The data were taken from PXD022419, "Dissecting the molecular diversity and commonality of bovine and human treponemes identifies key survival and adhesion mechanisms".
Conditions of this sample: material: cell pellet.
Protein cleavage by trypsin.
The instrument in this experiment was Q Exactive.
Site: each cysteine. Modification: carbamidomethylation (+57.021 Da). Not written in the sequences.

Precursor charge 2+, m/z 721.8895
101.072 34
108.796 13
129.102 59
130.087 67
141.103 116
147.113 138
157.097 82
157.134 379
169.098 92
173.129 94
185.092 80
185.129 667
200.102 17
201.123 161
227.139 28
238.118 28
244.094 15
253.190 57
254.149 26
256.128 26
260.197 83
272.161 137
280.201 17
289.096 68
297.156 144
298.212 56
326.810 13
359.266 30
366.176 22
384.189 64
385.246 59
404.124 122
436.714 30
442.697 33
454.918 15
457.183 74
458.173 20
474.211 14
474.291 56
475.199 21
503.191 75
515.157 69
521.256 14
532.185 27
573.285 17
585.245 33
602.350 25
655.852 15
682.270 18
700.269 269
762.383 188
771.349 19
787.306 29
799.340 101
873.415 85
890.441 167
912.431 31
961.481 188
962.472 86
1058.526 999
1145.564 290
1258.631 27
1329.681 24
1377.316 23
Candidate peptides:
1. IAISPAQCQDVLK (0.99)
Modifications: only the fixed ones
Chemical formula: C62H107N17O20S
Calculated monoisotopic mass: 1441.7599 Da
Precursor mass error: +3.1 ppm
Explained intensity: 90%
From protein: Lipoprotein (HMPREF9195_01508, A0AA87NQS1)
Residues: 180-192
Order taken from the database: none
Annotated peaks:
101.072: immonium Q
129.102: y_1-H2O+
130.087: y_1-NH3+
141.103: int(PA-CO)
147.113: y_1+
157.097: int(SP-CO)
157.134: a_2+
169.098: int(PA)
173.129: int(IS-CO)
185.092: int(SP)
185.129: b_2+
200.102: int(AQ)
201.123: int(IS)
238.118: int(SPA-H2O)
244.094: int(QD)
254.149: int(AIS-H2O)
256.128: int(SPA)
260.197: y_2+
272.161: int(AIS)
280.201: b_3-H2O+
289.096: int(QC)
297.156: int(PAQ)
298.212: b_3+
359.266: y_3+
384.189: int(SPAQ)
385.246: b_4+
404.124: int(CQD)
436.714: y_7-H2O++
457.183: int(PAQC)
474.291: y_4+
503.191: int(CQDV)
521.256: y_9-NH3++
532.185: int(QCQD)
573.285: y_10++
585.245: int(PAQCQ)
602.350: y_5+
700.269: int(PAQCQD)
762.383: y_6+
873.415: y_7-NH3+
890.441: y_7+
961.481: y_8+
1058.526: y_9+
1145.564: y_10+
1258.631: y_11+
1329.681: y_12+